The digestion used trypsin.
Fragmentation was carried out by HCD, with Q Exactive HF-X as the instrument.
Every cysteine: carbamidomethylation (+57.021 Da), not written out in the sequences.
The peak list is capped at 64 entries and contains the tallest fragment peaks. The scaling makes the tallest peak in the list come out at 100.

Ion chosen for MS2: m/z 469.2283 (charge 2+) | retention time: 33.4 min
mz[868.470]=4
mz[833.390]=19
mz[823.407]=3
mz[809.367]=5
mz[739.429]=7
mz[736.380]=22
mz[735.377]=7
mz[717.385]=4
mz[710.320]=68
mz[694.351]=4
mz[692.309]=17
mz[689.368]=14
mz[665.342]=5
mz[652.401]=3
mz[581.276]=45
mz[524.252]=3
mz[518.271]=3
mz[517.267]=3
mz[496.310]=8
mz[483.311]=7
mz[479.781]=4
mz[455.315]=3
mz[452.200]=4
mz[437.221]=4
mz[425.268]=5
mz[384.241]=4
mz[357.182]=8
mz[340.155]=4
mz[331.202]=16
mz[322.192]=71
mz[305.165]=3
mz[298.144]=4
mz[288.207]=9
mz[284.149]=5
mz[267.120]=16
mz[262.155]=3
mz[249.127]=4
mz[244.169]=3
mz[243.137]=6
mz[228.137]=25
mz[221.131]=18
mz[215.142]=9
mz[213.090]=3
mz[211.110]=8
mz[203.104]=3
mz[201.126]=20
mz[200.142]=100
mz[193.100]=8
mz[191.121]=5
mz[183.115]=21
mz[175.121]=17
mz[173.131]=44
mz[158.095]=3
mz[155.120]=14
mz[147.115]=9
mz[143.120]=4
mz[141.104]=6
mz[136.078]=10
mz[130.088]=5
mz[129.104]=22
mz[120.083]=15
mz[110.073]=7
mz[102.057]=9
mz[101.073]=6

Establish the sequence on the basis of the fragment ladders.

The precursor ion (m/z 469.2283, charge 2+) has a neutral mass of 936.442 Da.

In the y series, reading runs from the C-terminus and begins at water plus a proton (19.018):
y1 175.121: +156.103 = R
y2 322.192: +147.071 = F
y3 437.221: +115.029 = D
y4 524.252: +87.031 = S
y5 581.276: +57.024 = G
y6 710.320: +129.044 = E
y7 823.407: +113.087 = L/I
Going from the last y ion to the whole peptide (MH+): 114.04 = N

b ladder as read from the N-terminus, with a proton (1.007) as the base:
b2 228.137: +227.130 = a gap consistent with A + R, or L/I + N, or Q + V
b3 357.182: +129.045 = E

matched_peptide = NLEGSDFR; calculated_mass = 936.430 Da. Caveat: nothing in these steps tells L from I.

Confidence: confident
Annotated peaks: 175.121 (y1) | 322.192 (y2) | 437.221 (y3) | 524.252 (y4) | 581.276 (y5) | 710.320 (y6) | 823.407 (y7) | 228.137 (b2) | 357.182 (b3) | 158.095 (y1-NH3) | 305.165 (y2-NH3) | 692.309 (y6-H2O) | 211.110 (b2-NH3) | 340.155 (b3-NH3) | 200.142 (a2) | 215.142 (LE-CO internal) | 243.137 (LE internal) | 102.057 (E immonium) | 120.083 (F immonium)